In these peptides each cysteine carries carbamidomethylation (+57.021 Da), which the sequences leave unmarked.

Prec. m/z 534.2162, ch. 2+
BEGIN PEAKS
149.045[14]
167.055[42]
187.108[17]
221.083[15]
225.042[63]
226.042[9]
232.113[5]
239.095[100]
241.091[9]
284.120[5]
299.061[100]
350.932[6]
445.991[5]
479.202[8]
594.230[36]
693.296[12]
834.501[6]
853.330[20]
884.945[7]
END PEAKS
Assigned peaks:
* 187.11 = a2
* 479.20 = y4
* 594.23 = y5
* 693.30 = y6
* 853.33 = y7
Candidate peptides:
* DVCVDGSCR - 99%
Mods: only the fixed ones
Share of listed intensity explained: 20%
Backbone bonds with an ion: 4 of 8
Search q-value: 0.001
Species: Homo sapiens
Precursor neutral mass: 1066.418 Da
Stretches of unproven order: D1-V2, G6-R9

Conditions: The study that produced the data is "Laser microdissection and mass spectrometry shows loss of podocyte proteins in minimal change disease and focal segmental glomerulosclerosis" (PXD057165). In terms of species, the sample is from Homo sapiens. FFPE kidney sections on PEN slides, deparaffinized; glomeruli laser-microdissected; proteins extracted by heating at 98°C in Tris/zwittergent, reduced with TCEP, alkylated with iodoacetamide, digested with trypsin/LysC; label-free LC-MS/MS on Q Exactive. The sample: material: kidney glomeruli (laser-microdissected, FFPE biopsy); clinical group: primary focal segmental glomerulosclerosis. Protease: trypsin. Run on Q Exactive.